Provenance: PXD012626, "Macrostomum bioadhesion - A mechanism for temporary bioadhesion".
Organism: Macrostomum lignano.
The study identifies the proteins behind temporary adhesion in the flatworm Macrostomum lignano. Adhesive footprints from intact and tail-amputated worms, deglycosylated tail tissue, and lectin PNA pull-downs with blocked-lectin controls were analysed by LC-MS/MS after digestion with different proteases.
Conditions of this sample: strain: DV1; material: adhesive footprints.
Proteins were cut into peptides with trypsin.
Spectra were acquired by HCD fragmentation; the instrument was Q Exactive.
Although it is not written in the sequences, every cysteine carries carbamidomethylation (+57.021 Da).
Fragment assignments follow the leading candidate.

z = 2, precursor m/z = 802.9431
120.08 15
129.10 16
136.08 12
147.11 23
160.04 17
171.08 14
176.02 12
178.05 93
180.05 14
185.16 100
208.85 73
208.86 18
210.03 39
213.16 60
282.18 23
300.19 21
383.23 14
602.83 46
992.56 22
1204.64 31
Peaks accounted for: 185.16 a2 | 213.16 b2 | 602.83 y10^2 | 1204.64 y10 | 282.18 b3-H2O | 147.11 y1 | 992.56 y8 | 300.19 b3 | 129.10 y1-H2O | 120.08 immonium F | 383.23 b4-H2O
Candidates:
  VLSTPDGSVWRLFK (fairly high)
PTMs: none | Error: -0.4 ppm | Explained intensity: 56% | Bond coverage: 5 of 13 | Observed mass: 1603.872 Da | Order not shown by the fragments: V1-L2, P5-D6, G7-F13